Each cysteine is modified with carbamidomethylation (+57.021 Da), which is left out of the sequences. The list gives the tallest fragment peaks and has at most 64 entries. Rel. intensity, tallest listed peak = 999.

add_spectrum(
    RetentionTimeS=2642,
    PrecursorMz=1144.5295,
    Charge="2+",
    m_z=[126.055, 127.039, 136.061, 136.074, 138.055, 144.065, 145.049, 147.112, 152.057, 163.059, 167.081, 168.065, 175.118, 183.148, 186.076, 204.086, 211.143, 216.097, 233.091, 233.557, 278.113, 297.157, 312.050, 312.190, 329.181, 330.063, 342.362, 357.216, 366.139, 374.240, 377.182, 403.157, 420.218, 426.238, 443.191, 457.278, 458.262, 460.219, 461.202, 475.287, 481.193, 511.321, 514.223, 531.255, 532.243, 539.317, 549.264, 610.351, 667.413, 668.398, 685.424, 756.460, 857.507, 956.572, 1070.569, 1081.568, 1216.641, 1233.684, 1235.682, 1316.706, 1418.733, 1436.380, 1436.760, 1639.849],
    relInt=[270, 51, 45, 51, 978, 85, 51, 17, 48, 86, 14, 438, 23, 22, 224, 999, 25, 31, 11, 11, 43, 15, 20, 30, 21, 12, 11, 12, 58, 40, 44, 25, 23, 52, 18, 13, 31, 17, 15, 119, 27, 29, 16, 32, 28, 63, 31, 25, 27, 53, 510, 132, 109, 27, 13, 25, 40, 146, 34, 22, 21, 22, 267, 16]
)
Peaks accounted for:
ox HexNAc	204.09
ox HexNAc fragment	138.06
y6	685.42
ox HexNAc-2H2O	168.07
Y1	1436.76
ox HexNAc-H2O	186.08
Y0	1233.68
y7	756.46
y4	475.29
y8	857.51
ox HexNAc fragment	144.07
int(PITNL)	539.32
ox HexHexNAc	366.14
y6-NH3	668.40
immonium Y	136.07
b3	377.18
b2	278.11
y3	374.24
b5-H2O	531.26
int(TN)	216.10
y4-NH3	458.26
b5	549.26
int(PIT)	312.19
b5-NH3	532.24
y9	956.57
y6-H2O	667.41
int(PI)	211.14
int(PI-CO)	183.15
int(ITN)	329.18
y1	147.11
b4-H2O	460.22
Y2	1639.85
b4-NH3	461.20
y4-H2O	457.28
y3-NH3	357.22
Potential peptides: {"YN(HexNAc2Hex4)VTAPITNLK": "90%"}
Calculated mass: 2287.0465 Da; Precursor error: -0.9 ppm; Intensity explained: 82%; Protein: Peptidase S53 domain-containing protein (PROFUN_00982, A0A2P6N4C6); Location: 215-225; Species: Planoprotostelium fungivorum

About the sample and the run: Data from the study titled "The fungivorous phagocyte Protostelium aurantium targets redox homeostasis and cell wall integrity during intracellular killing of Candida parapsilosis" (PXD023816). Organisms in this study: Lodderomyces parapsilosis and Planoprotostelium fungivorum. Recorded for this sample: material: amoeba trophozoite cytoplasmic granules; medium: 2 mM phosphate buffer with Candida parapsilosis as food; extract: 2% acetic acid extract of membrane pellet, 10 kDa concentrated. The protease used was trypsin. Instrument for these spectra: Q Exactive HF.